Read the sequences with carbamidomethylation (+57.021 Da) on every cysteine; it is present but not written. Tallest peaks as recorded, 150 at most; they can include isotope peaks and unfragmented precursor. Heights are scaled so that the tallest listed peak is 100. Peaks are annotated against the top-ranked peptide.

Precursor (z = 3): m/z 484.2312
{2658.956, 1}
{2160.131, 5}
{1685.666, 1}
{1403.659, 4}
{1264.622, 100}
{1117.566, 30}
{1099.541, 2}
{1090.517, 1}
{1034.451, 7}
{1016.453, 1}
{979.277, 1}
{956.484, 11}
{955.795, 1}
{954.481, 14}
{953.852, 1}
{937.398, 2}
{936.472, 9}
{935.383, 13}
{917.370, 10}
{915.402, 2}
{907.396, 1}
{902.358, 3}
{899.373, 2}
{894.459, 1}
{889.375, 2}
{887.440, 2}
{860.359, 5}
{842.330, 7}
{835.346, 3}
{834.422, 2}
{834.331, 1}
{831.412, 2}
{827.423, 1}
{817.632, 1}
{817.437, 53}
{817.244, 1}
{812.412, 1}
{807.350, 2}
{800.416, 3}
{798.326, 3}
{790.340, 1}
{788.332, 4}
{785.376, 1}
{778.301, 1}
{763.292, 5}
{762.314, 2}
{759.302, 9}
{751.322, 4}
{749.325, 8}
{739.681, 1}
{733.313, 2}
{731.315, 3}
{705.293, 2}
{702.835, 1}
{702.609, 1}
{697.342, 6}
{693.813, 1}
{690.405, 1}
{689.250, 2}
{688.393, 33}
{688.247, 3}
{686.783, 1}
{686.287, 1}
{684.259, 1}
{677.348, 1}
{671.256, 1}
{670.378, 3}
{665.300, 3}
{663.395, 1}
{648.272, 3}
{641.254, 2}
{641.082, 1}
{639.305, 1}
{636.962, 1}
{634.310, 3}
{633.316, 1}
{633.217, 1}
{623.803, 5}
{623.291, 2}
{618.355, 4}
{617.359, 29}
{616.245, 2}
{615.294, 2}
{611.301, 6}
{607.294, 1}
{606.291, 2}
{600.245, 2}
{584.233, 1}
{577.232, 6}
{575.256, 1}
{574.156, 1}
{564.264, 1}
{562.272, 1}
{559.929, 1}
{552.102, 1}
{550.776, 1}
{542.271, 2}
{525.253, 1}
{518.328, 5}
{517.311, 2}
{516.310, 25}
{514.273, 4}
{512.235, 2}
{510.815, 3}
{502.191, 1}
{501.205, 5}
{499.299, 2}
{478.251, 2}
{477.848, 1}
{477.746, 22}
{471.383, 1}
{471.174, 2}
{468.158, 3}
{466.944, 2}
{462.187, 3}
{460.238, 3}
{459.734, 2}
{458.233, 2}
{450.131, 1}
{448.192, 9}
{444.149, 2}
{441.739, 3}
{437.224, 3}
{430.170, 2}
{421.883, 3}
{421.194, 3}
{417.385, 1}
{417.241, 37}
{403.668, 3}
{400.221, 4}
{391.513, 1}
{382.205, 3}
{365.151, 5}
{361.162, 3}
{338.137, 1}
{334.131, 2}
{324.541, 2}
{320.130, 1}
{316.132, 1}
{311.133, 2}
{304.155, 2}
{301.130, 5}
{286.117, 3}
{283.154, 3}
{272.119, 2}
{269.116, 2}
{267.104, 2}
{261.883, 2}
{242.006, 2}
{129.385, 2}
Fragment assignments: 301.130 int. YH, 304.155 y(2), 316.132 b(3)-H2O, 334.131 b(3), 400.221 y(3)-NH3, 417.241 y(3), 430.170 int. YHE, 448.192 int. FYH, 477.746 y(8)++, 478.251 y(8)++ iso1, 501.205 int. YHEA, 516.310 y(4), 517.311 y(4) iso1, 550.776 y(9)-NH3++, 577.232 int. EFYH, 616.245 b(5)-H2O, 617.359 y(5), 623.803 y(10)-H2O++, 670.378 y(6)-H2O, 688.393 y(6), 697.342 y(11)++, 763.292 b(6), 800.416 y(7)-NH3, 817.437 y(7), 834.331 b(7), 917.370 b(8)-H2O, 935.383 b(8), 936.472 y(8)-H2O, 954.481 y(8), 1016.453 b(9)-H2O, 1034.451 b(9), 1099.541 y(9)-H2O, 1117.566 y(9), 1264.622 y(10)
Suggested sequence: GEFYHEATVLER, 99%
Modifications: none
Molecular formula: C65H95N17O21
Theoretical neutral mass: 1449.6888 Da
Precursor error: -11.8 ppm
Cleavages seen: 10 of 11
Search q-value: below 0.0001
Protein match: NADH dehydrogenase [ubiquinone] flavoprotein 1, mitochondrial (PDIGIT_LOCUS3753, A0A9W4XJF3)
Neutral mass: 1449.672 Da
Order not fixed by the main ion series: E11-R12

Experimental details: Organism of origin: Periconia digitata. Experimental condition: strain: Y3 (CNCM I-4278); material: mycelium. Digest: trypsin. These spectra were measured on timsTOF Pro.